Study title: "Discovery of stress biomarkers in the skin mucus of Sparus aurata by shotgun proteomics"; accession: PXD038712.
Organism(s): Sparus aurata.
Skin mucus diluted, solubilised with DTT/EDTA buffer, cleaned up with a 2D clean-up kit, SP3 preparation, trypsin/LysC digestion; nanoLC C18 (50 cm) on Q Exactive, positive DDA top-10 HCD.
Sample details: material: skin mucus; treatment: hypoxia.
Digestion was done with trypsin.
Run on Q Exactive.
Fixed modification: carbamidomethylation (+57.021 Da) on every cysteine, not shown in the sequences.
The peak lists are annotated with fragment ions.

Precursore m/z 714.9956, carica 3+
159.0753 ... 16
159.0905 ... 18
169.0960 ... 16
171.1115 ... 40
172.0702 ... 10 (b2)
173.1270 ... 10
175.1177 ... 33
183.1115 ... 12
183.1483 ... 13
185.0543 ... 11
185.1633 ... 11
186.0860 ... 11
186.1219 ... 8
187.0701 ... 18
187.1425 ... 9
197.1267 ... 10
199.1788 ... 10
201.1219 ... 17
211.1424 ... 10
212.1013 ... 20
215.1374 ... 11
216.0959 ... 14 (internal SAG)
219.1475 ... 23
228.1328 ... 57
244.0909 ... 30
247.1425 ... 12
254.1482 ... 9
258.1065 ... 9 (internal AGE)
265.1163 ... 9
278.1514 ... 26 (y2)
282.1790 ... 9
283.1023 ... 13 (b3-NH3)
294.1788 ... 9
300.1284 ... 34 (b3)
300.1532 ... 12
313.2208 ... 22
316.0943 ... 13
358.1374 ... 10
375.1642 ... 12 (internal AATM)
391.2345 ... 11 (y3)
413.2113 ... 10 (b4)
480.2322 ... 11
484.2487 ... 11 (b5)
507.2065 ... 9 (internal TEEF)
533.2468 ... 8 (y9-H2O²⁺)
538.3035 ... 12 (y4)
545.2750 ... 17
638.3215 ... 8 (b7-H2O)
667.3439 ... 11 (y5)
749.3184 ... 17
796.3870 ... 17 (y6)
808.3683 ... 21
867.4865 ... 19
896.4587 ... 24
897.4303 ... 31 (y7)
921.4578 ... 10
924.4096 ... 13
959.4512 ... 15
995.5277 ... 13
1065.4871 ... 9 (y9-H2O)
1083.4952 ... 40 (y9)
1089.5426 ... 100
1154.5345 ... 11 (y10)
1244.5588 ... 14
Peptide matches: {"NGQLAATMDSAGETEEFIMK": 0.99}
Elemental formula: C89H143N23O34S2 | Theoretical neutral mass: 2141.9609 Da | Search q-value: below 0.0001 | Source protein: Fascin (FSCN1, A0A671WDE7) | Protein positions: 362-381 | Species: Sparus aurata